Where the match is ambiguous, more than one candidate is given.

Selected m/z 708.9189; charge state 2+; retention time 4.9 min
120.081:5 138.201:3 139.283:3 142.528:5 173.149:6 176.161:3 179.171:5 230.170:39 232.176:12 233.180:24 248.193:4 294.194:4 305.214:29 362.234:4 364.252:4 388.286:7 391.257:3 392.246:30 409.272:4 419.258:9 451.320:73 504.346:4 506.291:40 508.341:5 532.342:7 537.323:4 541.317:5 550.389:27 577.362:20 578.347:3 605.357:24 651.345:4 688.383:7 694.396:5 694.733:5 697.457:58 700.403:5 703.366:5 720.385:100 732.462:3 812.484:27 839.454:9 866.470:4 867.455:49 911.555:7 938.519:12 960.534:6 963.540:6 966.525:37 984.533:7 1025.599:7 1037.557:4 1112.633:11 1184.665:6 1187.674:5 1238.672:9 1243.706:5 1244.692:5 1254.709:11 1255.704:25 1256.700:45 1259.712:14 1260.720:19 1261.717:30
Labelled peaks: 451.320: y1 | 550.389: y2 | 697.457: y3 | 812.484: y4 | 911.555: y5 | 1025.599: y6 | 392.246: b1 | 506.291: b2 | 605.357: b3 | 720.385: b4 | 867.455: b5 | 966.525: b6 | 703.366: b4-NH3 | 364.252: a1 | 577.362: a3 | 839.454: a5 | 700.403: p-NH3 2+ | 120.081: Imm-F | 305.214: whole tag
Top hit: [TMTpro]-SNVDFVK[TMTpro]
Estimated probability: 99%
Alternatives: none
Modifications: a TMTpro tag on the N-terminus and a TMTpro tag on K7
Elemental formula: C52[13C]14H107N11[15N]4O18
Calculated monoisotopic mass: 1415.8270 Da
Bonds covered: 6 of 6
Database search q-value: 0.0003
Residues whose order the peaks leave open: none

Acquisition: Sample from Homo sapiens. Conditions of this sample: run type: fraction series; material: spinal cord tissue; extract: high-pH reversed-phase peptide fraction; fraction: 87. Cleaved with trypsin. MS/MS on Orbitrap Astral, fragmentation by HCD.